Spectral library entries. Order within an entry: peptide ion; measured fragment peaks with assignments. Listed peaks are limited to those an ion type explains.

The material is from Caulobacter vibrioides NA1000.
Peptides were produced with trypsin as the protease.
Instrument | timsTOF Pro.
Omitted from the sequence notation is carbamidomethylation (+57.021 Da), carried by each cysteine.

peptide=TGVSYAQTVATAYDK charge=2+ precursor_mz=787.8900
327.164	6	b4-H2O
345.172	17	b4
425.201	20	y3
426.217	9	y8-NH3^2
480.247	11	a5
490.226	41	b5-H2O
496.236	32	y4
498.746	6	y9^2
508.237	26	b5
525.267	14	y10-H2O^2
551.284	17	a6
561.263	30	b6-H2O
579.276	10	b6
597.288	25	y5
668.321	61	y6
689.315	13	b7-H2O
707.328	11	b7
767.393	45	y7
808.384	16	b8
868.439	60	y8
907.460	6	b9
978.483	8	b10
996.494	54	y9
1062.527	6	b11-NH3
1067.538	84	y10
1230.612	18	y11
1299.623	38	y12-H2O
1317.637	19	y12
1574.770	100	parent
Probability correct: 0.99